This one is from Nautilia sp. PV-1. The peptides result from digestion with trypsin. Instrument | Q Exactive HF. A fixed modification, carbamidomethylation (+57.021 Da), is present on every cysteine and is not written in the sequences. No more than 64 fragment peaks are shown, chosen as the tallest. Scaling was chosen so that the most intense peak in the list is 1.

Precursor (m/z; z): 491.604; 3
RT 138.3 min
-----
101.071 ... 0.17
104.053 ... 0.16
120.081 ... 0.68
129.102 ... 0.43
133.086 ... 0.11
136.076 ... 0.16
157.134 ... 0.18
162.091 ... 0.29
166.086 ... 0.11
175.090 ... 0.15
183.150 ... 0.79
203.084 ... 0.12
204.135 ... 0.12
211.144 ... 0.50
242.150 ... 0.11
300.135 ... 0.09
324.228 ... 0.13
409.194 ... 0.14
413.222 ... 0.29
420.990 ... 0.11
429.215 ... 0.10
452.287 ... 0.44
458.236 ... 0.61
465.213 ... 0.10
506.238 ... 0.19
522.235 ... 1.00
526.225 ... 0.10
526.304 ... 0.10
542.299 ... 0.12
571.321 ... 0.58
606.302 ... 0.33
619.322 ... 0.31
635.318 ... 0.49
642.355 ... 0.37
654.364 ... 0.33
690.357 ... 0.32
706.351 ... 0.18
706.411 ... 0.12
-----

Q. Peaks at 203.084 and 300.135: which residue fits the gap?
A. The distance between the peaks is 97.051, which fits the residue mass of proline (P), 97.053.

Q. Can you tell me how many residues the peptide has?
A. 14 residues.

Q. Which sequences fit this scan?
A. MAPILQLALGNM(+15.99)GK (firm)

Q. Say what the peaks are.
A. imm(Q) = 101.07, imm(M) = 104.05, y1-H2O+ = 129.10, a2+ = 175.09, b2+ = 203.08, y2+ = 204.14, int. ALG = 242.15, b3+ = 300.14, int. PIL = 324.23, b4+ = 413.22, int. PILQ = 452.29, y5-CH4SO+ = 458.24, y4+ = 465.21, y5+ = 522.24, b5+ = 526.30, y6-CH4SO+ = 571.32, y6+ = 635.32, y7-CH4SO+ = 642.36, b6+ = 654.36, y7+ = 706.35

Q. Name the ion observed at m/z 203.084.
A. The ion b2+ accounts for m/z 203.084: the first 2 residues (MA), charge 1+.

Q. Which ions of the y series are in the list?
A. y2, y4, y5, y6 and y7.

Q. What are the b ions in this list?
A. b2, b3, b4, b5 and b6.

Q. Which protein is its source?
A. Formate dehydrogenase subunit A (NAMH_1307, B9L5R2, Nautilia profundicola), residues 156 to 169.